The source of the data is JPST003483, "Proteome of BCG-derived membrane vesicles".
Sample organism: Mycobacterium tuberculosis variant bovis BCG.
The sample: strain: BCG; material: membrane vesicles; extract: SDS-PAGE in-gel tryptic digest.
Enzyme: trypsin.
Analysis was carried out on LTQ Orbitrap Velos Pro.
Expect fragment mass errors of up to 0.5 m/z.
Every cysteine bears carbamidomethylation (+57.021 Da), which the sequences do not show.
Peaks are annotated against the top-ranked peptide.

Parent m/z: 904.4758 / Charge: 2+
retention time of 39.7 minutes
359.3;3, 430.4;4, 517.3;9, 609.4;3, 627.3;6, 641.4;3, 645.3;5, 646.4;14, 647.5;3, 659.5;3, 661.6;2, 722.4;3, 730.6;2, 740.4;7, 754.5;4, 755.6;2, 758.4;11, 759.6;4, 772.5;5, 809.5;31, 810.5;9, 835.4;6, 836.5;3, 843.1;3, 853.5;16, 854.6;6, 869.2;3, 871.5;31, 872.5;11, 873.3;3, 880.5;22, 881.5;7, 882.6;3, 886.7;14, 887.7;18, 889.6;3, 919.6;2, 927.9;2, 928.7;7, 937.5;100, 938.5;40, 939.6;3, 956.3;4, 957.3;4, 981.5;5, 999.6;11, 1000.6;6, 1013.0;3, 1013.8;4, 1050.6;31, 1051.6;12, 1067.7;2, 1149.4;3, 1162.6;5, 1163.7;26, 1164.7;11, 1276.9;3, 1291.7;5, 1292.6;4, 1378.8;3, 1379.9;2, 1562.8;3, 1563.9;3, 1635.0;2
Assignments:
- y3, 359.3
- y4, 430.4
- y5, 517.3
- y6, 646.4
- y7, 809.5
- y8, 880.5
- y9, 937.5
- y10, 1050.6
- y11, 1163.7
- y12, 1276.9
- b6, 645.3
- b7, 758.4
- b8, 871.5
- b9, 928.7
- b10, 999.6
- b11, 1162.6
- b12, 1291.7
- b13, 1378.8
- b15, 1562.8
- y9-18, 919.6
- b6-18, 627.3
- b7-18, 740.4
- b8-18, 853.5
- b10-18, 981.5
- a7, 730.6
- y6+i, 647.5
- b7+i, 759.6
- y7+i, 810.5
- b8-18+i, 854.6
- b8+i, 872.5
- y8+i, 881.5
- y9+i, 938.5
- b10+i, 1000.6
- y10+i, 1051.6
- y11+i, 1164.7
- b12+i, 1292.6
- b13+i, 1379.9
- b15+i, 1563.9
ID: VTTDDILLGAYESALAR (very high)
PTMs: none
Chemical formula: C79H130N20O28
Error: +0.4 ppm
Intensity explained: 81%
Cleavages seen: 11 of 16
Residues the ladder does not order: V1-D5, A16-R17